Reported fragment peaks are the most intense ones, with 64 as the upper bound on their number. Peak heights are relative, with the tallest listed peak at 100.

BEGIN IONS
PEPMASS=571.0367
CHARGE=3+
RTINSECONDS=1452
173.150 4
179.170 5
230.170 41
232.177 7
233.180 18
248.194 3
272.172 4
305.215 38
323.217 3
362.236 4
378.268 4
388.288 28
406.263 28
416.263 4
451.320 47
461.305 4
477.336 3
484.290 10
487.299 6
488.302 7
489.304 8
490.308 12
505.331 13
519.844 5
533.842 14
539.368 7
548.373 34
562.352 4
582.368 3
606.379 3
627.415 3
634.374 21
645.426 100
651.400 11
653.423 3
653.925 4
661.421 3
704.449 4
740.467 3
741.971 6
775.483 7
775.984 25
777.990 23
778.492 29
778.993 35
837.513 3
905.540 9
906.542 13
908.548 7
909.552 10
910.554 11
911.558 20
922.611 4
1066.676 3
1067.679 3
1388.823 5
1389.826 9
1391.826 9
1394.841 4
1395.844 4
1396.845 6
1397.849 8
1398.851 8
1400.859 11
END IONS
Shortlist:
1. [TMTpro]-TVEK[TMTpro]PPK[TMTpro] [99%]
PTMs: a TMTpro tag on the N-terminus, a TMTpro tag on K4 and a TMTpro tag on K7
Formula: C60[13C]21H138N12[15N]6O20
Precursor error: +1.2 ppm
Cleavages seen: 6 of 6
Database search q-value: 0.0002
Neutral mass: 1710.088 Da
Ions assigned:
y1	451.320
y2	548.373
y3	645.426
y3 2+	323.217
y4 2+	539.368
y6 2+	653.423
b1	406.263
b2	505.331
b3	634.374
b4	1066.676
b4 2+	533.842
b5 2+	582.368
y3-H2O	627.415
a1	378.268
a2	477.336
a3	606.379
int(VEK[TMTpro])	661.421
tag ion	305.215
y6 2+ isotope	653.925
b4 isotope	1067.679

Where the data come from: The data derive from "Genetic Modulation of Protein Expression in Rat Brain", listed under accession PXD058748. Taxonomy: Rattus norvegicus. Peptides were produced with trypsin as the protease. Spectra were recorded on Orbitrap Fusion using HCD fragmentation.